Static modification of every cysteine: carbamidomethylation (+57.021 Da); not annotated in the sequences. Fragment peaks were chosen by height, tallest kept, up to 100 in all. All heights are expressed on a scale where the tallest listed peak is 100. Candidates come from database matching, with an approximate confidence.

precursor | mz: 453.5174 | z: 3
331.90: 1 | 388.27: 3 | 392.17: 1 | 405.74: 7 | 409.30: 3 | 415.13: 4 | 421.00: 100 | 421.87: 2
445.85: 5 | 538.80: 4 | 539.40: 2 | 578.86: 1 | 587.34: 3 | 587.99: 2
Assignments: 388.27 is y6^2+ | 445.85 is y7^2+ +D | 538.80 is y8^2+ +W | 421.00 is precursor-H3PO4^3+
Leading candidate: DS[Phospho]WDLSDRER [good]
Modifications: phosphorylation on S2
Monoisotopic mass: 1357.5300 Da
Error: +0.3 ppm
Matched intensity: 81%
Bond coverage: 3 of 9
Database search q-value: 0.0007
Order taken from the database: D1-S2, L5-R10

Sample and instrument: Source species: Arabidopsis thaliana. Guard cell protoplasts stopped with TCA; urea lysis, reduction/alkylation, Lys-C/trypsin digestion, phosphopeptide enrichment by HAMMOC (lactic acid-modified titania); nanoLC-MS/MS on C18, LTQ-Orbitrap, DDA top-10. Recorded for this sample: material: guard cell protoplasts; extract: phosphopeptides (HAMMOC enrichment). Protease: trypsin. These spectra were measured on LTQ Orbitrap. Fragment m/z values are accurate only to about 0.5.